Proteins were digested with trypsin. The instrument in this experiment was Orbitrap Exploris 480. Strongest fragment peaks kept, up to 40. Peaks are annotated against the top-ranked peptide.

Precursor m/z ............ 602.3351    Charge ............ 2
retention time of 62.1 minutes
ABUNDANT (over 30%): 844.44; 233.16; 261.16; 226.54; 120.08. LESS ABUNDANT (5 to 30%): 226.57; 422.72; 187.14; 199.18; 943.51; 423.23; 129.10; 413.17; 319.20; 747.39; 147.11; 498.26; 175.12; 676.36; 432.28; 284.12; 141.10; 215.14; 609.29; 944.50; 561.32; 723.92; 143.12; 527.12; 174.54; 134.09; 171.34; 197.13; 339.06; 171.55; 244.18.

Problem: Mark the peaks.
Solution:
mz,ion
844.44,y8
233.16,a2
261.16,b2
120.08,imm F
422.72,y8^2+
187.14,internal LT-28
943.51,y9
129.10,y1-18
413.17,internal PADE
319.20,y3
747.39,y7
147.11,y1
676.36,y6
432.28,y4
284.12,internal PAD
215.14,internal LT
561.32,y5
197.13,internal VP

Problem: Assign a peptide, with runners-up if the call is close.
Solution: FLVPADELTAK (high, 99%)

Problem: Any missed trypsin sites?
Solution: No missed sites.

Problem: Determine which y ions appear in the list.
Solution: y1, y3, y4, y5, y6, y7, y8 and y9.